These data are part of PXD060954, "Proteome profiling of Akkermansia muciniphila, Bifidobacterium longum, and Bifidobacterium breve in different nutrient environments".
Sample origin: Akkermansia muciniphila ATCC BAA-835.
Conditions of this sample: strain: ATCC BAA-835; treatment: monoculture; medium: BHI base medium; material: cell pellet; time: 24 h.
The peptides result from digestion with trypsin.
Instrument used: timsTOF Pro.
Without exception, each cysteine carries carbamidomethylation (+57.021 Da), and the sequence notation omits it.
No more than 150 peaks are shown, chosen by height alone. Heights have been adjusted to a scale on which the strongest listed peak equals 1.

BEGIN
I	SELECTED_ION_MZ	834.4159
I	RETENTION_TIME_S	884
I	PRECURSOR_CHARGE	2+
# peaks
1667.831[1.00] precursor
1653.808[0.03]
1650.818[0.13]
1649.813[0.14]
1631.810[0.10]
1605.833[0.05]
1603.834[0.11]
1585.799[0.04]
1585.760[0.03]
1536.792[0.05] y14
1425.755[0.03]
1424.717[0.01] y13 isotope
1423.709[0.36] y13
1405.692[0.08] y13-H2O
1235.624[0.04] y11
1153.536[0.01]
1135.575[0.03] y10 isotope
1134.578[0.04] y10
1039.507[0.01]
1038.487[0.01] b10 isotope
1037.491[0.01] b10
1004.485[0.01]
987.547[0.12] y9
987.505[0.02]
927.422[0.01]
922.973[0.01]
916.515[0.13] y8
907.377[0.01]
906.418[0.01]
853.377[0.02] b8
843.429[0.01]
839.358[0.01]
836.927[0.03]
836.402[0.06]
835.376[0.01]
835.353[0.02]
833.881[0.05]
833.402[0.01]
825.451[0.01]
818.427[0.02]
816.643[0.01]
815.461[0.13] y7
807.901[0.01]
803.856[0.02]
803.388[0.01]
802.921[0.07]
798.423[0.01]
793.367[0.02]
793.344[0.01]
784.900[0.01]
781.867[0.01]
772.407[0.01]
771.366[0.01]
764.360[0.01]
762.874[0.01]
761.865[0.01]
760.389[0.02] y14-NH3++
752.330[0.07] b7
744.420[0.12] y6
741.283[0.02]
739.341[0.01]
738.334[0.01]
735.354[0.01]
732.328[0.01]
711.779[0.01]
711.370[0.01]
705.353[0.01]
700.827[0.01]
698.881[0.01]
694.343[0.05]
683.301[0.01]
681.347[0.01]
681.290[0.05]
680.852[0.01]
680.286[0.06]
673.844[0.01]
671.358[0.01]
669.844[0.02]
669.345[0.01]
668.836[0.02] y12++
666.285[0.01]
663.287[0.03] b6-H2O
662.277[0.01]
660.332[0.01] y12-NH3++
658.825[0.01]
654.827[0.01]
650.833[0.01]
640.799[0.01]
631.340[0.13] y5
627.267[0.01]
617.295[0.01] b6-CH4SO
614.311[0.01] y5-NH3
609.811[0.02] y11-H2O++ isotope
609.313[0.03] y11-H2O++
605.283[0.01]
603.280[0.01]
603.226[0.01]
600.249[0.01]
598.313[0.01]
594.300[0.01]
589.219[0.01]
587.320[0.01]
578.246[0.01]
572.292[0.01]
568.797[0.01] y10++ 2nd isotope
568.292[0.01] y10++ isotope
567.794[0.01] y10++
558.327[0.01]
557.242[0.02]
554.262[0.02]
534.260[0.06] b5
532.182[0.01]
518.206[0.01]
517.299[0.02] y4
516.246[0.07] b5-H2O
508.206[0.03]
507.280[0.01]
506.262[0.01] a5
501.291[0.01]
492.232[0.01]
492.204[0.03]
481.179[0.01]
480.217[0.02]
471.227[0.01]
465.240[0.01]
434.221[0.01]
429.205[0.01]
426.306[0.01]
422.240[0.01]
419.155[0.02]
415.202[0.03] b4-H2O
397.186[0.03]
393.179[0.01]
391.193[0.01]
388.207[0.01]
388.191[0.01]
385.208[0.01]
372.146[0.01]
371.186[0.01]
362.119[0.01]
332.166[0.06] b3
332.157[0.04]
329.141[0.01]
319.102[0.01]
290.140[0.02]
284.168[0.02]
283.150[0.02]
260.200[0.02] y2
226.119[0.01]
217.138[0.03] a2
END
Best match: MISTTM(+15.99)ATALNEQIK
How sure: near certain
Other contenders: none
Molecular formula: C69H122N18O25S2; Precursor mass error: -5.8 ppm; Explained intensity: 55%; From protein: Ferritin (CXU09_11895, A0A2N8IAX4); Protein positions: 1-15; Protein's organism: Akkermansia muciniphila; Observed mass: 1666.817 Da; Stretches of unproven order: E12-Q13, I14-K15